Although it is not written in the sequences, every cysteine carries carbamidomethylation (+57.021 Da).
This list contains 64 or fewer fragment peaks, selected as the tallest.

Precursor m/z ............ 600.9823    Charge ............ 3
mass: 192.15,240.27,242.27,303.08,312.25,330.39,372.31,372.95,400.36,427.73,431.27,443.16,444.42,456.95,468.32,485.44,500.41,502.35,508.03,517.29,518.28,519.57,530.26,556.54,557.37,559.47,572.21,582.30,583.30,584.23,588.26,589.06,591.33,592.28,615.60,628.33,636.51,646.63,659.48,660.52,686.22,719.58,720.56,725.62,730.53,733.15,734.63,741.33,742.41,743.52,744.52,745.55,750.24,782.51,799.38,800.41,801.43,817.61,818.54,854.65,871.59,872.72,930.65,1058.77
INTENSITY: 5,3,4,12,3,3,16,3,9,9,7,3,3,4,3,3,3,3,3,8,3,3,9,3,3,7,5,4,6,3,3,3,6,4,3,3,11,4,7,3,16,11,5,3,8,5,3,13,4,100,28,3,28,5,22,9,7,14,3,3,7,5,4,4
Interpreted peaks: {"y4": 517.29, "y6": 743.52, "y6++": 372.31, "y7": 871.59, "y11++": 636.51, "y12++": 686.22, "b3": 431.27, "b4": 530.26, "b5": 659.48, "b6": 730.53, "b7": 817.61, "b8": 930.65, "b9": 1058.77, "b7-H2O": 799.38, "b7-H2O++": 400.36, "b2 or y2": 303.08, "y7-H2O++ or y7-NH3++": 427.73, "y13++ or b13++": 750.24, "y4 isotope": 518.28, "b5 isotope": 660.52, "y6 isotope": 744.52, "b7-H2O isotope": 800.41, "b7 isotope": 818.54, "y7 isotope": 872.72}
Leading candidate: [Carbamyl]-MQQVEASLQPETLRK [0.90]
Modified residues: carbamylation on the N-terminus
Chemical formula: C75H129N23O26S
Calculated mass: 1799.9200 Da
Precursor error: +2.8 ppm
Bonds covered: 8 of 14
Residues the ladder does not order: M1-Q3, P10-E11, T12-K15

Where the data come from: The origin of the sample is Mus musculus. Sample details: strain: C57BL/6J; material: soleus muscle; treatment: spaceflight. Enzyme: trypsin. The measurements were made on LTQ Orbitrap Elite. Fragment tolerance: 0.5 m/z.